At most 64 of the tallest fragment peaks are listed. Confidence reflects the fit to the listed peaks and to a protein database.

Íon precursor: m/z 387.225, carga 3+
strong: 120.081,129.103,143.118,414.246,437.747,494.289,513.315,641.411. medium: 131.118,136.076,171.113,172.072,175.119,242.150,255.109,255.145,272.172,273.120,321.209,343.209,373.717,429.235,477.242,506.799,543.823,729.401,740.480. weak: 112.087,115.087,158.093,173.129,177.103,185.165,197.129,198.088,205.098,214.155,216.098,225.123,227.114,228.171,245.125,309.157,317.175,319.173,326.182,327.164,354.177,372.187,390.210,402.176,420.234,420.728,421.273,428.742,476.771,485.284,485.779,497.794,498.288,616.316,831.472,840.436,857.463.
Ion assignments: {"y1 +R": 175.119, "y2 +P": 272.172, "y3 +A": 343.209, "y4 +A": 414.246, "y5 +V": 513.315, "y6 +K": 641.411, "y6++": 321.209, "y7 +V": 740.480, "y10++ +GNT": 506.799, "b2 +FG": 205.098, "b7++": 373.717, "y1-NH3": 158.093, "y2-NH3": 255.145, "y3-NH3": 326.182, "y10-H2O++": 497.794, "y10-NH3++": 498.288, "b4-H2O": 402.176, "b7-NH3": 729.401, "a2": 177.103, "int(VA-CO)": 143.118, "int(VA)": 171.113, "int(GN)": 172.072, "int(NT-H2O)": 198.088, "int(NT)": 216.098, "int(VK)": 228.171, "int(VAA)": 242.150, "int(GNT-H2O)": 255.109, "int(GNT)": 273.120, "int(GNTV)": 372.187, "immonium R-NH3": 112.087, "immonium F": 120.081}
Sequence: FGNTVKVAAPR (almost certain)
Modifications: none | Calculated mass: 1158.6509 Da | Matched intensity: 63% | Backbone bonds with an ion: 9 of 10 | Order taken from the database: N3-T4

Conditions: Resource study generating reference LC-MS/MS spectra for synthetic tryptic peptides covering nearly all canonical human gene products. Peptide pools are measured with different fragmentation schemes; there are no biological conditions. Experimental condition: run type: standard. The fragments were produced by HCD. The peptides are synthetic standards.